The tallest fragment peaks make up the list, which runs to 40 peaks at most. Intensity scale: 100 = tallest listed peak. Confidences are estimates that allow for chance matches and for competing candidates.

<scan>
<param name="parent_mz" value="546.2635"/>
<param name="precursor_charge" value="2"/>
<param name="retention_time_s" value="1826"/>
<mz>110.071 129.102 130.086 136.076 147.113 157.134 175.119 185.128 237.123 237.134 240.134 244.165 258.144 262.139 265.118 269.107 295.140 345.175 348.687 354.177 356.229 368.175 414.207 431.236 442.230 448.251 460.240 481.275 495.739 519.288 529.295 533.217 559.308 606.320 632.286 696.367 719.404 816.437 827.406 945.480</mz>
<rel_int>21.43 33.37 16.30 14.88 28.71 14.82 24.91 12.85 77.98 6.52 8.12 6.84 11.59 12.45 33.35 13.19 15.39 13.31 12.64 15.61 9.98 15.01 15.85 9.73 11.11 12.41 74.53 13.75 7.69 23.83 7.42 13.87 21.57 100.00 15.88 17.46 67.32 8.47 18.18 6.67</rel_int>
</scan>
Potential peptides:
  TYMHVPTDK 99%
Elemental formula: C48H74N12O15S
Error: +0.7 ppm
Matched intensity: 57%
Backbone bonds with an ion: 7 of 8
Precursor neutral mass: 1090.512 Da
Peak identities: 147.113 [y1] | 262.139 [y2] | 460.240 [y4] | 559.308 [y5] | 696.367 [y6] | 348.687 [y6 2+] | 827.406 [y7] | 414.207 [y7 2+] | 495.739 [y8 2+] | 265.118 [b2] | 533.217 [b4] | 632.286 [b5] | 129.102 [y1-H2O] | 130.086 [y1-NH3] | 345.175 [y3-H2O] | 442.230 [y4-H2O] | 237.123 [a2] | 237.134 [internal HV] | 269.107 [internal MH] | 368.175 [internal MHV] | 110.071 [imm. H] | 136.076 [imm. Y]

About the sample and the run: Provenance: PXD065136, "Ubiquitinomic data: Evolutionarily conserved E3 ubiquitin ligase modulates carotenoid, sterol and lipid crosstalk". The specimen is from Phaffia rhodozyma. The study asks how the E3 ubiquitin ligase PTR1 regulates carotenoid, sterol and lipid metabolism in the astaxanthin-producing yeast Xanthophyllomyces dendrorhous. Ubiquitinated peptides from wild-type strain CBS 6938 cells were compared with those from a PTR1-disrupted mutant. Conditions of this sample: strain: CBS 6938; genotype: wild type; material: cells; time: 12 h culture; extract: K-ε-GG ubiquitin remnant peptide enrichment. Digestion protease: trypsin. Mass spectrometer Q Exactive HF-X, fragmentation HCD.